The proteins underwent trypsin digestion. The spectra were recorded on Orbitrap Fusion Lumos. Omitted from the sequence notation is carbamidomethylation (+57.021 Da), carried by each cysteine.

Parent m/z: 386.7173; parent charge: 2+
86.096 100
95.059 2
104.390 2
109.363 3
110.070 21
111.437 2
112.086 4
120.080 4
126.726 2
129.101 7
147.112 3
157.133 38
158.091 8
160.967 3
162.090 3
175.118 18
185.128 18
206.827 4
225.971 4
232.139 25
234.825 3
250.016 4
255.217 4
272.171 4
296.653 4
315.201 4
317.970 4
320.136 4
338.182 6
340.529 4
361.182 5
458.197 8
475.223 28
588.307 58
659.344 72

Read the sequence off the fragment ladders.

Precursor at m/z 386.7173 and 2+, hence neutral mass 771.420 Da.

y series (read from the C-terminus; start 19.018, water plus a proton):
y1 175.118: +156.100 = R
y2 232.139: +57.021 = G
y3 361.182: +129.043 = E
y4 475.223: +114.041 = N
y5 588.307: +113.084 = L/I
y6 659.344: +71.037 = A
Last y -> MH+ (whole peptide): 113.08 = L/I

The sequence assigned to this spectrum is IALNEGR, and its computed mass is 771.424 Da. Note that the steps do not separate L from I.

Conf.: very strong, 99%
Explained peaks: 86.096 L/I immonium | 112.086 R-NH3 immonium | 157.133 a(2) | 158.091 y(1)-NH3 | 175.118 y(1) | 185.128 b(2) | 232.139 y(2) | 361.182 y(3) | 458.197 y(4)-NH3 | 475.223 y(4) | 588.307 y(5) | 659.344 y(6)